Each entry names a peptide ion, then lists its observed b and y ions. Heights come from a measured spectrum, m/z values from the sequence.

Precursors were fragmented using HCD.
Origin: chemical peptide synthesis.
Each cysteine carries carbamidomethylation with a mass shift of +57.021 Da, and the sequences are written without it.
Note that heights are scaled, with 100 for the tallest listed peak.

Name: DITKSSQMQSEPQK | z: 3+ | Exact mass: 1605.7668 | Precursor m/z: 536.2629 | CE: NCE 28
#m/z  norm. int. %  label
147.113  21  y1
229.118  18  b2
330.166  3  b3
358.682  5  y6^2
372.224  33  y3
424.203  9  y7^2
446.216  4  b8^2
501.267  8  y4
510.245  4  b9^2
588.299  52  y5
639.311  11  y11^2
689.835  100  y12^2
716.357  28  y6
760.384  26  b7
847.398  14  y7
891.424  5  b8
1149.521  7  y10
//

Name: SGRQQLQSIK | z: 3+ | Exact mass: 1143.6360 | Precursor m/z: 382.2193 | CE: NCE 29
#m/z  norm. int. %  label
145.061  8  b2
147.113  100  y1
151.085  1  b3^2
215.114  20  b4^2
260.197  29  y2
279.143  16  b5^2
294.689  1  y5^2
301.162  23  b3
335.685  6  b6^2
347.229  59  y3
429.220  40  b4
475.287  49  y4
500.799  10  y8^2
529.309  46  y9^2
557.279  91  b5
588.372  31  y5
670.363  15  b6
798.422  7  b7
885.454  4  b8
//

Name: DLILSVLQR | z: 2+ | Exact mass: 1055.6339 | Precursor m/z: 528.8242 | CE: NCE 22
#m/z  norm. int. %  label
175.119  5  y1
229.118  49  b2
303.178  10  y2
342.202  65  b3
358.227  3  y6^2
414.769  26  y7^2
416.262  16  y3
455.286  20  b4
515.330  14  y4
542.318  5  b5
602.362  74  y5
641.387  3  b6
715.446  100  y6
754.471  3  b7
828.530  29  y7
//

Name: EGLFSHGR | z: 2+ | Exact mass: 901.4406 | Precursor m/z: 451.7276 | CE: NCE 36
#m/z  norm. int. %  label
175.119  17  y1
187.071  26  b2
228.619  14  y4^2
232.140  29  y2
300.155  4  b3
302.154  13  y5^2
358.696  2  y6^2
369.199  36  y3
387.206  3  y7^2
456.231  100  y4
603.300  80  y5
716.384  8  y6
728.336  1  b7
773.405  8  y7
//

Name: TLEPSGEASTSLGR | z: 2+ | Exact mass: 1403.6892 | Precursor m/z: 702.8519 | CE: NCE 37
#m/z  norm. int. %  label
175.119  8  y1
215.139  66  b2
232.140  8  y2
344.182  5  b3
345.224  5  y3
432.257  10  y4
482.738  1  y10^2
531.265  17  y11^2
533.304  13  y5
620.336  34  y6
691.373  52  y7
820.416  10  y8
877.437  33  y9
964.469  49  y10
1061.522  100  y11
1173.563  3  b12
1190.565  12  y12
//